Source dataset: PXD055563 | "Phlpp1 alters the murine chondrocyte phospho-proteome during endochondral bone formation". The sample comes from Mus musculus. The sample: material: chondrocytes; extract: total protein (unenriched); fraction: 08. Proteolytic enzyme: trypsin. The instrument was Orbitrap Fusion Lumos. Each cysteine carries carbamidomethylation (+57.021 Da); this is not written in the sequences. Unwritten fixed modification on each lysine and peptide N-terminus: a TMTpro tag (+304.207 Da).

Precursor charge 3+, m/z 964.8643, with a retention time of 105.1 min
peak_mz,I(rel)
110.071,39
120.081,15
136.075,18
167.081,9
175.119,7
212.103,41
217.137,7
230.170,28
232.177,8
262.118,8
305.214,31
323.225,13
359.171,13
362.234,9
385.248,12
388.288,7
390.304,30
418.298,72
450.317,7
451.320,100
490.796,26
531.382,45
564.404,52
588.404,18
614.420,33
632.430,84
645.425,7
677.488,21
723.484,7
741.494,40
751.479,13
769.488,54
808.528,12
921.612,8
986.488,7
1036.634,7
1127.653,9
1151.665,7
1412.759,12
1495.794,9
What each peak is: 451.32 -> y1 +K, 564.40 -> y2 +I, 677.49 -> y3 +L, 808.53 -> y4 +M, 921.61 -> y5 +I, 1036.63 -> y6 +D, 1151.67 -> y7 +N[Deamidated], 418.30 -> b1 +I, 531.38 -> b2 +I, 632.43 -> b3 +T, 769.49 -> b4 +H, 385.25 -> b4^2, 490.80 -> b6^2 +PN, 1127.65 -> b7 +F, 1412.76 -> b10 +NGN, 986.49 -> b15^2, 614.42 -> b3-H2O, 751.48 -> b4-H2O, 1495.79 -> b11-H2O, 390.30 -> a1, 741.49 -> a4, 212.10 -> internal-PN, 262.12 -> internal-NF, 359.17 -> internal-PNF, 110.07 -> immonium H, 120.08 -> immonium F, 305.21 -> whole tag
Suggested sequence: IITHPNFNGNTLDN[Deamidated]DIMLIK
Estimated probability: 98%
Modifications: deamidation on N14 | Elemental formula: C117[13C]14H212N28[15N]4O38S | Share of listed intensity explained: 85% | Bonds covered: 14 of 19 | Protein: Trypsin (P00761) | Protein's organism: Sus scrofa | Neutral mass: 2891.571 Da